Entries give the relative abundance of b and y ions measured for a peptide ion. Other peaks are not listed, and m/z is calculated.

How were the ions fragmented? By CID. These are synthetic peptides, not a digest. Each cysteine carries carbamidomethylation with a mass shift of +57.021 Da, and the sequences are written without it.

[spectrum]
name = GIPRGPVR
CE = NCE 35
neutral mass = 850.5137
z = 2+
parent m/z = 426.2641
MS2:
[171.113,8] "b2"
[175.119,71] "y1"
[214.634,1] "y4++"
[241.148,1] "b5++"
[268.166,1] "b3"
[274.187,1] "y2"
[289.674,1] "b6++"
[292.685,1] "y5++"
[339.208,1] "b7++"
[341.211,100] "y6++"
[371.240,7] "y3"
[397.753,5] "y7++"
[428.262,7] "y4"
[481.288,5] "b5"
[578.341,2] "b6"
[584.363,2] "y5"
[677.409,87] "b7"
[681.415,11] "y6"
[794.500,1] "y7"

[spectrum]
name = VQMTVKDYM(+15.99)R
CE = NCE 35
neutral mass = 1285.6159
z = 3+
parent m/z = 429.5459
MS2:
[175.119,1] "y1"
[228.134,13] "b2"
[243.112,1] "y3++"
[300.626,1] "y4++"
[322.154,1] "y2"
[344.197,1] "b6++"
[359.175,2] "b3"
[364.673,3] "y5++"
[401.710,2] "b7++"
[414.208,3] "y6++"
[460.222,1] "b4"
[464.731,7] "y7++"
[483.242,1] "b8++"
[485.218,3] "y3"
[530.252,100] "y8++"
[559.291,1] "b5"
[594.281,23] "y9++"
[600.245,4] "y4"
[687.386,1] "b6"
[728.340,1] "y5"
[802.413,1] "b7"
[827.408,1] "y6"
[928.456,1] "y7"
[965.476,1] "b8"

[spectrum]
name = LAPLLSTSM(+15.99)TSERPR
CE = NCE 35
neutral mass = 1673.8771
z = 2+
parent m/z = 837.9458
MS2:
[272.172,31] "y2"
[282.181,8] "b3"
[395.265,20] "b4"
[428.273,80] "y3"
[490.235,10] "y8++"
[508.349,31] "b5"
[540.759,16] "y9++"
[557.315,9] "y4"
[584.275,20] "y10++"
[595.381,18] "b6"
[640.817,10] "y11++"
[644.347,30] "y5"
[696.429,27] "b7"
[697.359,12] "y12++"
[702.364,19] "b13++"
[745.885,100] "y13++"
[750.890,19] "b14++"
[781.404,43] "y14++"
[892.431,16] "y7"
[930.496,13] "b9"
[979.463,14] "y8"
[1031.544,13] "b10"
[1080.510,12] "y9"
[1118.576,11] "b11"
[1167.542,24] "y10"
[1247.619,31] "b12"
[1280.626,8] "y11"
[1393.710,3] "y12"
[1403.720,36] "b13"
[1490.763,3] "y13"
[1500.773,11] "b14"
[1561.800,1] "y14"

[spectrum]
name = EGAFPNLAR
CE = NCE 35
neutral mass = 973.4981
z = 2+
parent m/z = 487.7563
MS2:
[175.119,1] "y1"
[187.071,1] "b2"
[237.145,1] "y4++"
[246.156,6] "y2"
[258.108,3] "b3"
[285.672,11] "y5++"
[359.206,43] "y6++"
[359.240,43] "y3"
[394.724,1] "y7++"
[405.177,5] "b4"
[423.235,1] "y8++"
[473.283,4] "y4"
[502.230,1] "b5"
[570.336,100] "y5"
[717.404,7] "y6"
[729.357,1] "b7"
[788.441,1] "y7"
[800.394,1] "b8"
[845.463,1] "y8"

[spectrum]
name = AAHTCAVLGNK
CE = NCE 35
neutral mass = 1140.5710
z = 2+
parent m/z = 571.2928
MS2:
[261.156,8] "y2"
[271.113,28] "b5++"
[280.140,40] "b3"
[301.187,35] "y6++"
[318.177,8] "y3"
[356.166,3] "b7++"
[381.188,17] "b4"
[381.202,17] "y7++"
[431.261,11] "y4"
[441.219,8] "b9++"
[498.240,10] "b10++"
[500.256,100] "y9++"
[530.330,7] "y5"
[535.774,25] "y10++"
[541.219,31] "b5"
[601.367,20] "y6"
[612.256,4] "b6"
[711.324,14] "b7"
[761.397,22] "y7"
[824.408,22] "b8"
[862.445,41] "y8"
[881.430,23] "b9"
[995.473,81] "b10"
[999.504,2] "y9"

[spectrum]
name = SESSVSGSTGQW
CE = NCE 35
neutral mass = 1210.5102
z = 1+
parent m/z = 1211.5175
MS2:
[390.177,3] "y3"
[391.146,1] "b4"
[490.214,3] "b5"
[491.225,8] "y4"
[577.246,3] "b6"
[578.257,12] "y5"
[634.268,7] "b7"
[635.278,35] "y6"
[721.300,10] "b8"
[722.310,100] "y7"
[821.379,19] "y8"
[822.348,11] "b9"
[879.369,10] "b10"
[908.411,17] "y9"
[995.443,39] "y10"
[1007.428,92] "b11"
[1124.485,1] "y11"

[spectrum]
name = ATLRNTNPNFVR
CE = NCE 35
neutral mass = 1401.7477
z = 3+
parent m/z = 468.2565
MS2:
[137.597,1] "y2++"
[173.092,2] "b2"
[175.119,5] "y1"
[211.132,1] "y3++"
[221.642,1] "b4++"
[268.153,1] "y4++"
[274.187,11] "y2"
[286.176,1] "b3"
[316.679,100] "y5++"
[329.188,3] "b6++"
[373.701,13] "y6++"
[386.209,23] "b7++"
[421.256,24] "y3"
[424.225,2] "y7++"
[442.277,6] "b4"
[481.246,1] "y8++"
[491.757,4] "b9++"
[535.299,9] "y4"
[556.320,3] "b5"
[559.297,11] "y9++"
[565.291,4] "b10++"
[614.825,3] "b11++"
[615.839,20] "y10++"
[632.352,62] "y5"
[657.368,4] "b6"
[666.363,3] "y11++"
[746.394,4] "y6"
[771.411,26] "b7"
[847.442,1] "y7"
[868.464,1] "b8"
[961.485,1] "y8"
[982.506,1] "b9"

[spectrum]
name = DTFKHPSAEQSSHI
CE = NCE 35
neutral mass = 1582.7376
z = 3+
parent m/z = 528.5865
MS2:
[217.082,7] "b2"
[222.116,1] "y4++"
[269.161,6] "y2"
[286.145,8] "y5++"
[315.156,3] "b5++"
[350.667,1] "y6++"
[356.193,5] "y3"
[364.150,3] "b3"
[386.185,23] "y7++"
[407.198,15] "b7++"
[443.225,16] "y4"
[478.228,100] "y9++"
[492.245,13] "b4"
[546.757,6] "y10++"
[571.267,16] "b10++"
[571.283,16] "y5"
[614.783,6] "b11++"
[629.304,19] "b5"
[658.299,7] "b12++"
[684.339,45] "y12++"
[700.326,22] "y6"
[726.829,40] "b13++"
[734.863,2] "y13++"
[771.363,47] "y7"
[813.389,3] "b7"
[858.395,10] "y8"
[884.426,1] "b8"
[955.448,8] "y9"
[1013.469,1] "b9"
[1092.507,1] "y10"
[1315.591,1] "b12"

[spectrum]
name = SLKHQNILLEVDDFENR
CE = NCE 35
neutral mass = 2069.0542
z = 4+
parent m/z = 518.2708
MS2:
[156.097,1] "b4+++"
[175.119,1] "y1"
[201.123,11] "b2"
[209.606,2] "y3++"
[274.492,2] "b7+++"
[283.140,15] "y4++"
[289.162,19] "y2"
[312.187,1] "b8+++"
[329.218,1] "b3"
[340.654,16] "y5++"
[349.882,1] "b9+++"
[392.896,2] "b10+++"
[398.167,18] "y6++"
[411.235,1] "b7++"
[418.204,60] "y3"
[425.919,15] "b11+++"
[447.701,8] "y7++"
[464.261,12] "b12+++"
[466.277,2] "b4"
[467.777,6] "b8++"
[502.603,14] "b13+++"
[512.223,15] "y8++"
[524.319,7] "b9++"
[551.626,11] "b14+++"
[565.273,19] "y4"
[568.765,1] "y9++"
[581.288,1] "y14+++"
[588.840,100] "b10++"
[594.640,10] "b15+++"
[625.307,1] "y10++"
[632.655,1] "b16+++"
[638.375,52] "b11++"
[661.681,1] "y16+++"
[680.300,16] "y5"
[695.888,28] "b12++"
[708.379,1] "b6"
[738.870,1] "y12++"
[753.402,33] "b13++"
[795.327,11] "y6"
[821.463,1] "b7"
[826.936,2] "b14++"
[891.457,1] "b15++"
[894.395,1] "y7"
[934.547,1] "b8"
[935.476,1] "y15++"